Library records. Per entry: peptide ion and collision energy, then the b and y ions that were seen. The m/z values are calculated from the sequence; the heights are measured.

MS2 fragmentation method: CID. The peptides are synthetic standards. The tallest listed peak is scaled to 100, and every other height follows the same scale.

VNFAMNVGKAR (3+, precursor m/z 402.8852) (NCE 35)
(175.119 | 1) y1, (214.119 | 13) b2, (216.140 | 1) y4++, (246.156 | 1) y2
(265.674 | 1) y5++, (322.696 | 2) y6++, (361.187 | 3) b3, (374.251 | 1) y3
(388.216 | 29) y7++, (423.734 | 21) y8++, (431.272 | 1) y4, (432.224 | 1) b4
(481.250 | 1) b9++, (497.269 | 100) y9++, (530.341 | 1) y5, (554.290 | 28) y10++
(563.265 | 1) b5, (644.384 | 1) y6, (677.308 | 1) b6, (775.424 | 1) y7
(776.376 | 1) b7, (833.397 | 1) b8, (846.461 | 1) y8

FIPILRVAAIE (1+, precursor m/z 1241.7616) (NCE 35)
(358.213 | 1) b3, (403.219 | 1) y4, (471.297 | 3) b4, (502.287 | 1) y5
(584.381 | 3) b5, (658.388 | 3) y6, (740.482 | 25) b6, (771.472 | 4) y7
(839.550 | 8) b7, (884.556 | 2) y8, (910.587 | 11) b8, (981.609 | 75) y9
(981.624 | 75) b9, (1094.693 | 100) y10, (1094.708 | 100) b10

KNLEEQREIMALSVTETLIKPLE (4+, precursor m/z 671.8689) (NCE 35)
(243.140 | 1) b4++, (243.145 | 1) b2, (261.145 | 3) y2, (300.163 | 1) b7+++
(300.192 | 1) y5++, (343.177 | 1) b8+++, (356.229 | 1) b3, (356.734 | 1) y6++
(358.197 | 29) y3, (407.258 | 3) y7++, (424.552 | 1) b10+++, (448.231 | 1) b11+++
(449.741 | 1) b7++, (471.779 | 1) y8++, (485.272 | 1) b4, (486.292 | 38) y4
(514.262 | 4) b8++, (522.303 | 2) y9++, (547.959 | 3) b14+++, (570.804 | 3) b9++
(581.642 | 15) b15+++, (599.376 | 100) y5, (614.314 | 7) b5, (615.353 | 6) y11++
(648.368 | 2) y17+++, (658.338 | 31) b17+++, (671.843 | 1) b11++, (671.895 | 1) y12++
(691.054 | 19) y18+++, (696.033 | 29) b18+++, (707.414 | 2) y13++, (712.460 | 14) y6
(728.385 | 16) b12++, (733.728 | 63) b19+++, (734.068 | 63) y19+++, (742.373 | 1) b6
(771.901 | 14) b13++, (772.934 | 3) y14++, (776.426 | 62) b20+++, (808.777 | 7) b21+++
(813.508 | 17) y7, (814.777 | 8) y21+++, (821.435 | 31) b14++, (829.476 | 4) y15++
(846.472 | 61) b22+++, (852.791 | 5) y22+++, (871.959 | 15) b15++, (936.480 | 18) b16++
(942.551 | 6) y8, (987.004 | 25) b17++, (1027.517 | 1) b8, (1043.546 | 28) b18++
(1043.598 | 28) y9, (1100.088 | 63) b19++, (1100.598 | 63) y19++, (1140.601 | 1) b9
(1142.667 | 1) y10, (1164.136 | 5) b20++, (1165.120 | 1) y20++, (1212.662 | 1) b21++
(1229.699 | 1) y11, (1271.641 | 1) b10, (1413.820 | 1) y13

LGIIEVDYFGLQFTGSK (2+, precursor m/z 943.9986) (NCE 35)
(284.197 | 5) b3, (291.166 | 4) y3, (392.214 | 10) y4, (397.281 | 5) b4
(419.227 | 1) y8++, (492.761 | 1) y9++, (526.324 | 6) b5, (539.282 | 23) y5
(574.293 | 1) y10++, (625.392 | 22) b6, (667.341 | 25) y6, (681.340 | 2) y12++
(740.419 | 16) b7, (780.425 | 27) y7, (802.404 | 10) y14++, (837.446 | 100) y8
(858.946 | 4) y15++, (887.457 | 25) y16++, (903.482 | 25) b8, (984.515 | 60) y9
(1050.551 | 31) b9, (1107.572 | 13) b10, (1147.578 | 38) y10, (1220.656 | 15) b11
(1262.605 | 88) y11, (1348.715 | 17) b12, (1361.674 | 39) y12, (1490.716 | 29) y13
(1495.783 | 12) b13, (1596.831 | 7) b14, (1603.800 | 4) y14, (1653.852 | 1) b15
(1740.884 | 3) b16